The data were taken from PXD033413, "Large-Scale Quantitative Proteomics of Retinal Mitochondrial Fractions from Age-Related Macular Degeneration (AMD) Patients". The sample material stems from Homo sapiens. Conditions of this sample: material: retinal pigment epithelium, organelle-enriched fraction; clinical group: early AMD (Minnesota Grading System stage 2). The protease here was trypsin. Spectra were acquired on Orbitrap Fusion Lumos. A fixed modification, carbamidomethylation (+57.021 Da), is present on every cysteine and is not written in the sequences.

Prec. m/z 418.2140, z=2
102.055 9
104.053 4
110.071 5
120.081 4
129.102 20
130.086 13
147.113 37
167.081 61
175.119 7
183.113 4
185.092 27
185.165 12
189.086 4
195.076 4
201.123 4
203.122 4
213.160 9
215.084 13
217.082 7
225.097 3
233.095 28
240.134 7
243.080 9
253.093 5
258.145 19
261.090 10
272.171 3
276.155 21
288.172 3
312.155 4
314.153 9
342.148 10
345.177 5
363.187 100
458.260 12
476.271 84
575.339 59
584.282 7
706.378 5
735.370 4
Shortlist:
* EMVLSEK, very strong
Modifications: none; Formula: C35H62N8O13S; Intensity explained: 75%; Bonds covered: 6 of 6
Ion assignments: 363.187 (y3), 476.271 (y4), 575.339 (y5), 147.113 (y1), 233.095 (a2), 276.155 (y2), 129.102 (y1-H2O), 258.145 (y2-H2O), 130.086 (y1-NH3), 185.165 (int VL-CO), 458.260 (y4-H2O), 261.090 (b2), 342.148 (b3-H2O), 213.160 (int VL), 243.080 (b2-H2O), 102.055 (a1), 217.082 (int SE), 706.378 (y6), 345.177 (y3-H2O), 201.123 (int LS), 183.113 (int LS-H2O), 189.086 (int SE-CO), 104.053 (imm. M), 288.172 (y5^2)